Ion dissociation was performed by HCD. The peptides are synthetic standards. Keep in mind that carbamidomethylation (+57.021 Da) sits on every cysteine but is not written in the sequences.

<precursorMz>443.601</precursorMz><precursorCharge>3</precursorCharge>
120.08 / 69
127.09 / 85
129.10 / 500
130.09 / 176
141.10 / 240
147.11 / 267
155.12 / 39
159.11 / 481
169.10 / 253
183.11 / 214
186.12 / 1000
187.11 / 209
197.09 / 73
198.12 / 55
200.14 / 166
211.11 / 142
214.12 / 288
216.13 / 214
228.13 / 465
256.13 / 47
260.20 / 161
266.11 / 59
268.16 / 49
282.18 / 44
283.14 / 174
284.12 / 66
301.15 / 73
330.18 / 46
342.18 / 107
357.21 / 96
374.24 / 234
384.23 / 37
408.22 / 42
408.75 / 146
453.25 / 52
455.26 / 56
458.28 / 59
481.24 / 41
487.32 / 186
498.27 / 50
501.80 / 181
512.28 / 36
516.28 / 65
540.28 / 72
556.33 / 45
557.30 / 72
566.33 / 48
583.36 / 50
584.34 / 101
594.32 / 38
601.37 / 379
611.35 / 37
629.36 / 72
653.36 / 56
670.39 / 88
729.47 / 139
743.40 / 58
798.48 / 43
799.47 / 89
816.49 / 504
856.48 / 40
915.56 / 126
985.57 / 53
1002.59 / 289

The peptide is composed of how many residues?
Number of residues: 12.

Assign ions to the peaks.
* 147.11 = y1
* 260.20 = y2
* 374.24 = y3
* 487.32 = y4
* 601.37 = y5
* 729.47 = y6
* 816.49 = y7
* 408.75 = y7++
* 915.56 = y8
* 458.28 = y8++
* 1002.59 = y9
* 501.80 = y9++
* 228.13 = b2
* 129.10 = y1-H2O
* 130.09 = y1-NH3
* 357.21 = y3-NH3
* 584.34 = y5-NH3
* 798.48 = y7-H2O
* 799.47 = y7-NH3
* 985.57 = y9-NH3
* 211.11 = b2-NH3
* 200.14 = a2
* 159.11 = int(VS-CO)
* 169.10 = int(VS-H2O)
* 186.12 = int(NV-CO)
* 187.11 = int(VS)
* 198.12 = int(SK-H2O)
* 214.12 = int(NV)
* 216.13 = int(SK)
* 283.14 = int(NVS-H2O)
* 301.15 = int(NVS)
* 330.18 = int(SKN)
* 342.18 = int(NLN)
* 455.26 = int(NLNL)

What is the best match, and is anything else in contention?
* INVSVSKNLNLK	99%

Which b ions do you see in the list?
b2.

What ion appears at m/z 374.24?
The signal at m/z 374.24 corresponds to y3, namely the last 3 residues (NLK), charge 1+.